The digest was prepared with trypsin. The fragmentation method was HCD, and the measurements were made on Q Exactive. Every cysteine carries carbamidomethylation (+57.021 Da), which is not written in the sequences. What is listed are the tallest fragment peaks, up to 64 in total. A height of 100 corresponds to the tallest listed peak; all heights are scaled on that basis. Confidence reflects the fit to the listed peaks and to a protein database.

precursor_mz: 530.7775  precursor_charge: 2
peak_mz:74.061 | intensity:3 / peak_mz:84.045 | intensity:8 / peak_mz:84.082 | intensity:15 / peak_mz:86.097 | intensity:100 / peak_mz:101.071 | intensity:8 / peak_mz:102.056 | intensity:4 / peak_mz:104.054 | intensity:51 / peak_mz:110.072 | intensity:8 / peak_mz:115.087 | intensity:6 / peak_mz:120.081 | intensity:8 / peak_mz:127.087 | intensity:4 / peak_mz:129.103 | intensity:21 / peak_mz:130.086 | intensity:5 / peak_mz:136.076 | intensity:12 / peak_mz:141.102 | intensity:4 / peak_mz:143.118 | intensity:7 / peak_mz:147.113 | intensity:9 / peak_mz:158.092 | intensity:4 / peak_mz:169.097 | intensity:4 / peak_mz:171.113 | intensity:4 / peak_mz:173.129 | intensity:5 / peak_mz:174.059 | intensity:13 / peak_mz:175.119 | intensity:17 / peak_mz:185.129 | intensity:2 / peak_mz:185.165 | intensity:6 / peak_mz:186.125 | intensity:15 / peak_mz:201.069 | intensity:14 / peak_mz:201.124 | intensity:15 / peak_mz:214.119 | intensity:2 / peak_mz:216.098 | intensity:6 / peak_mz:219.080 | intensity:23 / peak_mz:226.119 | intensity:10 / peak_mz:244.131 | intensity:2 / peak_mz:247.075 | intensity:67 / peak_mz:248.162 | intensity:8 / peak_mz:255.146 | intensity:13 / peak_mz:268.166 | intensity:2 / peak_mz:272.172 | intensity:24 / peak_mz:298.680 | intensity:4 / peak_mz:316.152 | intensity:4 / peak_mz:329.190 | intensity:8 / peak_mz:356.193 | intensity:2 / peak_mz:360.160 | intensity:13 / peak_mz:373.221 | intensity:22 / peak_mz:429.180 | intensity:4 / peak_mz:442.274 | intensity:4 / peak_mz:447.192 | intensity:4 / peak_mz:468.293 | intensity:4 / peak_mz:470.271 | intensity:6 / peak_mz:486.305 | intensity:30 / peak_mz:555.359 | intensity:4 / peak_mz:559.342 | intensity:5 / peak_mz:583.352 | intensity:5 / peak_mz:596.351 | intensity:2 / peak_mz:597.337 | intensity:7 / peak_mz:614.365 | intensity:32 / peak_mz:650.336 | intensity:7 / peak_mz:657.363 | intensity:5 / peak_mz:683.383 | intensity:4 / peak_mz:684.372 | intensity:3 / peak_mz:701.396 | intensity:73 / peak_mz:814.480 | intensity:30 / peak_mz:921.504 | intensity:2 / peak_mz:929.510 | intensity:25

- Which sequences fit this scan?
    MDLSQLTPR - high, 99%

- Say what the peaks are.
  74.06: T immonium
84.05: Q-NH3 immonium
86.10: L/I immonium
101.07: Q immonium
104.05: M immonium
158.09: y1-NH3
173.13: internal LS-CO
175.12: y1
201.12: internal LS
216.10: internal SQ
219.08: a2
247.08: b2
255.15: y2-NH3
272.17: y2
298.68: y5-H2O^2
316.15: internal DLS
356.19: y3-NH3
360.16: b3
373.22: y3
429.18: b4-H2O
447.19: b4
468.29: y4-H2O
486.31: y4
596.35: y5-H2O
597.34: y5-NH3
614.37: y5
683.38: y6-H2O
684.37: y6-NH3
701.40: y6
814.48: y7
929.51: y8

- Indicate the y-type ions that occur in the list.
  y1, y2, y3, y4, y5, y6, y7 and y8.

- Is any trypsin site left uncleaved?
  There are none.

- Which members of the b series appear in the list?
  b2, b3 and b4.

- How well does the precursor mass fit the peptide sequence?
  The calculated m/z equals 530.7764; accordingly, the error equals +2.0 ppm.